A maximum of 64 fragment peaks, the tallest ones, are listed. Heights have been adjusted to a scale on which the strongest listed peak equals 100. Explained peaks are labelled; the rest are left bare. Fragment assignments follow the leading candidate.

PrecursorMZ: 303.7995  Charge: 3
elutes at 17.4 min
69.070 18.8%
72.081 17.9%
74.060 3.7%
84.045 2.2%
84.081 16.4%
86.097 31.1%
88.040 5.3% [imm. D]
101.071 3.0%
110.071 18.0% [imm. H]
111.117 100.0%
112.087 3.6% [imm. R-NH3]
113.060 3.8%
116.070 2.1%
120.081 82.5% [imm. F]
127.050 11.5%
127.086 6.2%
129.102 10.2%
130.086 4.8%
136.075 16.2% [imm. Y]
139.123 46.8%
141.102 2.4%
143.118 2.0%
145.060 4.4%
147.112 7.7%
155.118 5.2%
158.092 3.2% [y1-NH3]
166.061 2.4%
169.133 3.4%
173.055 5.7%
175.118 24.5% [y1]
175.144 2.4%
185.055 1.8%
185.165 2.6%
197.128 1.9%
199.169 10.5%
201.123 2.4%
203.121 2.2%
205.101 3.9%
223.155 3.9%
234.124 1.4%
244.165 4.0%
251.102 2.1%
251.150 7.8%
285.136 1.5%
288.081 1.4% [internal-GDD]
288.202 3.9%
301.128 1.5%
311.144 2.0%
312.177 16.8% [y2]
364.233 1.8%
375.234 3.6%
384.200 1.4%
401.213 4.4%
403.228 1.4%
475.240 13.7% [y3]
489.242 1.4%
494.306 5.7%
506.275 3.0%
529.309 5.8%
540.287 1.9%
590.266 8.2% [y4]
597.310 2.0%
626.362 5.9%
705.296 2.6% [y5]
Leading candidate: FGDDYHR
Confidence in the match: confident
Not ruled out: none in contention
Precursor mass error: -1.1 ppm
Explained intensity: 33%
Cleavages seen: 5 of 6
Taxon: Schistosoma mansoni
Neutral mass: 908.377 Da
Order taken from the database: F1-G2

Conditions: The sample analysed here came from Schistosoma mansoni. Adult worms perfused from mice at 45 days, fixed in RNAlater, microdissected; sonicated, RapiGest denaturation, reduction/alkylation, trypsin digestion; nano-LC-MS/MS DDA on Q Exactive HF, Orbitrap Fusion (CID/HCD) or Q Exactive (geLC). Experimental condition: material: male head; time: adult, 45 days after mouse infection; sex: male. The sample was digested using trypsin.